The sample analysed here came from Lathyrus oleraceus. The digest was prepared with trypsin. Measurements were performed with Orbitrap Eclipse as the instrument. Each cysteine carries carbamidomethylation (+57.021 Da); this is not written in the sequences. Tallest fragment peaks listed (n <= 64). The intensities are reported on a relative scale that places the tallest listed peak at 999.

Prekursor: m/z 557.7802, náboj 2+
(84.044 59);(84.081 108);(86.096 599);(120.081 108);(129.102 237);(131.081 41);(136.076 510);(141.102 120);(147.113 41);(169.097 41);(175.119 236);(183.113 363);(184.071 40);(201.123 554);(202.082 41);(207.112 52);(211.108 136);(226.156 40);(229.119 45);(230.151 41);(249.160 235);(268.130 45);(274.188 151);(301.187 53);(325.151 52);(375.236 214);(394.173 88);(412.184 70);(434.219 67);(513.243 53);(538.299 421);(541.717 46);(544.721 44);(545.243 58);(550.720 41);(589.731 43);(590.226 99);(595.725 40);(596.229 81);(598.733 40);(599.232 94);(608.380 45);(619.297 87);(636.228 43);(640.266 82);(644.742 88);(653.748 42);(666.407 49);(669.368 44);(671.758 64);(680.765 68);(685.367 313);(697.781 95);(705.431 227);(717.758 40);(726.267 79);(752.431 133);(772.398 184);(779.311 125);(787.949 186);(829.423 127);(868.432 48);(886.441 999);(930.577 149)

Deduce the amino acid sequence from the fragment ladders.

For precursor m/z 557.7802 and charge 2+: neutral mass 1113.546 Da.

The y series is read from the C-terminus and starts from water plus a proton (19.018):
y1 175.119: +156.101 = R
y2 274.188: +99.069 = V
y3 375.236: +101.048 = T
y4 538.299: +163.063 = Y
y5 685.367: +147.068 = F
y6 772.398: +87.031 = S
y7 829.423: +57.025 = G
y8 886.441: +57.018 = G
From: last y ion; to: whole peptide (MH+); difference: 228.11 = tentatively D + L/I, or E + V, or M + P, order unknown

From these steps alone: <228.11>GGSFYTVR.

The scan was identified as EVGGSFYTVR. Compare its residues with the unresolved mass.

228.11: EV, 228.111 by calculation
Whole peptide: calculated 1113.545 Da, measured 1113.546.

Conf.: very high, 99%
Matched peaks:
175.119: y1
274.188: y2
375.236: y3
538.299: y4
685.367: y5
772.398: y6
829.423: y7
886.441: y8
229.119: b2
868.432: y8-H2O
211.108: b2-H2O
268.130: b3-H2O
325.151: b4-H2O
412.184: b5-H2O
201.123: a2
184.071: int. GGS-H2O
202.082: int. GGS
84.044: E-H2O immonium
120.081: F immonium
136.076: Y immonium